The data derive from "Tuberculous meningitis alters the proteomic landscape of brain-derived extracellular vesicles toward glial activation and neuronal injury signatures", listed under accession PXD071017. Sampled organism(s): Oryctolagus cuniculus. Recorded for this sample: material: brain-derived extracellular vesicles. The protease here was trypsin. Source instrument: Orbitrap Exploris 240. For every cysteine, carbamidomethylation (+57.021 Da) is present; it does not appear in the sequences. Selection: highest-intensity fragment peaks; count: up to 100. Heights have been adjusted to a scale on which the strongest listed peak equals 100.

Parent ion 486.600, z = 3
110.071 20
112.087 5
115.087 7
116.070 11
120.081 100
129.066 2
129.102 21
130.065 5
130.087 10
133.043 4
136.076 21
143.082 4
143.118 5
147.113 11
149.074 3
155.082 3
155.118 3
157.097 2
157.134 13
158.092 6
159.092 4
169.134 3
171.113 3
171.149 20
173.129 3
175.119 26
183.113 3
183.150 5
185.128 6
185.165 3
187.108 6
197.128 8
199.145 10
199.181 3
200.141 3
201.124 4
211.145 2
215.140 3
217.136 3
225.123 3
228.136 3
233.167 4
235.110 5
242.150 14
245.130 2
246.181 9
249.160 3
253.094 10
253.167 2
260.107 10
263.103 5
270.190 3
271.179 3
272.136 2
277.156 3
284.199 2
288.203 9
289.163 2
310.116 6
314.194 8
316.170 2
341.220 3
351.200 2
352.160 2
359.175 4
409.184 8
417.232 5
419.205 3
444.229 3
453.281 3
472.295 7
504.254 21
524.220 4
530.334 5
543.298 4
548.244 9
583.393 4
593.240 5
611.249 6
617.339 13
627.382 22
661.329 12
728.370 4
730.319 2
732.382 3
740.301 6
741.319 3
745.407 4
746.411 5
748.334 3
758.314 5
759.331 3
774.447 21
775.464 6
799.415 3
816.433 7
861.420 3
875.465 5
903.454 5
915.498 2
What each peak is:
* 112.087 = imm R-NH3
* 157.134 = a2+
* 158.092 = y1-NH3+
* 175.119 = y1+
* 185.128 = b2+
* 272.136 = y2-NH3+
* 289.163 = y2+
* 316.170 = b3+
* 444.229 = b4+
* 504.254 = y4+
* 543.298 = b5+
* 617.339 = y5+
* 728.370 = y6-NH3+
* 799.415 = y7-NH3+
* 816.433 = y7+
* 915.498 = y8+
Proposed sequence: ALMQVVAQLSQNR
Confidence: near certain, 99%
Modified residues: none
Bonds covered: 9 of 12
Protein: NIF3-like protein 1 (NIF3L1, G1SZS0)
Position in protein: 217-229
Protein's organism: Oryctolagus cuniculus
Measured neutral mass: 1456.778 Da
Stretches of unproven order: A1-L2, A7-Q8, S10-Q11